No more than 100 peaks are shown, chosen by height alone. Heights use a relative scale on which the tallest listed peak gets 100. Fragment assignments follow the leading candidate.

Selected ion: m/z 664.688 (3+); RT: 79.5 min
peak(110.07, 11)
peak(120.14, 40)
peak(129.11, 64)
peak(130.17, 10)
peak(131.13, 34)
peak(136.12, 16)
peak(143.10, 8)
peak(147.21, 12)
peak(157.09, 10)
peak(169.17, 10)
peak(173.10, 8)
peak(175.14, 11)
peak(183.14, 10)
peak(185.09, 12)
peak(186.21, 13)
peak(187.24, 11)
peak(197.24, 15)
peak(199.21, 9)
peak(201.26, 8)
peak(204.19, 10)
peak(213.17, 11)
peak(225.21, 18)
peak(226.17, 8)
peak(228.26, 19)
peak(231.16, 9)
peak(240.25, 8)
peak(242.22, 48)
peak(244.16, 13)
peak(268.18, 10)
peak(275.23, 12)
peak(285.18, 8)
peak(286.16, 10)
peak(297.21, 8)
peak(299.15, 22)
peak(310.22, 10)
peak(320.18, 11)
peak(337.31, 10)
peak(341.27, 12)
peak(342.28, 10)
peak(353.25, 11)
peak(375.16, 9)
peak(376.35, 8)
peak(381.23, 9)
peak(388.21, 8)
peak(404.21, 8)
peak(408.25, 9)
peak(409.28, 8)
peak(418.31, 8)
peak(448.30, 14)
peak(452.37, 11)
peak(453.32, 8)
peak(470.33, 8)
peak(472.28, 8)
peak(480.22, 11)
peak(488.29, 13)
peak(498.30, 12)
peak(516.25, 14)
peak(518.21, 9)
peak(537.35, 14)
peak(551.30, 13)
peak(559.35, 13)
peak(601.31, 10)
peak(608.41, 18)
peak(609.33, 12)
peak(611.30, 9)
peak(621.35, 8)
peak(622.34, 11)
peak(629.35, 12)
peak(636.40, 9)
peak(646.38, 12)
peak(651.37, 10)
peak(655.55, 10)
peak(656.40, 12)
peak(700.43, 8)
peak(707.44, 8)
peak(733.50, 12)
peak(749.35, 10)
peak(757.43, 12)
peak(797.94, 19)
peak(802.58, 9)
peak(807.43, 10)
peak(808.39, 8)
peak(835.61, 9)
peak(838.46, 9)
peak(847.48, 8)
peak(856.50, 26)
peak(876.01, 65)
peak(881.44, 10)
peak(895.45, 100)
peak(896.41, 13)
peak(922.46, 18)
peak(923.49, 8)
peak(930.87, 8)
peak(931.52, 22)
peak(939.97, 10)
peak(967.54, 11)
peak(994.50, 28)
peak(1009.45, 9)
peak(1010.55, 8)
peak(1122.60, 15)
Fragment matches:
147.21 y1
337.31 y2
408.25 y3
537.35 y4
651.37 y5
895.45 y7
994.50 y8
1122.60 y9
733.50 y12(2+)
797.94 y13(2+)
847.48 y14(2+)
876.01 y15(2+)
939.97 y16(2+)
242.22 b2
299.15 b3
757.43 b7
129.11 y1-H2O
320.18 y2-NH3
381.23 b4-NH3
611.30 b6-NH3
120.14 Imm-F
896.41 y7+i
First choice: IQGVETELKVPFNEAW[+3.9949]K (probable)
Calculated monoisotopic mass: 1991.0364 Da; Backbone bonds with an ion: 14 of 16; Precursor neutral mass: 1991.042 Da; Order taken from the database: T6-E7, P11-F12

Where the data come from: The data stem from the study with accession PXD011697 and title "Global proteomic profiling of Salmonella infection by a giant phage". The sample under study is from Salmonella phage SPN3US. Cells pelleted, boiled in SDS buffer, separated on 12% SDS-PAGE, each lane cut into six slices, reduced (TCEP), alkylated (iodoacetamide), trypsin digested in gel; HPLC-ESI-MS/MS on Orbitrap Fusion Lumos. Recorded for this sample: material: cells; medium: M9CA medium with glucose. The sample was digested using trypsin. The mass spectrometer was Orbitrap Fusion Lumos. Fragments were measured at unit resolution, so match them within 0.5 m/z.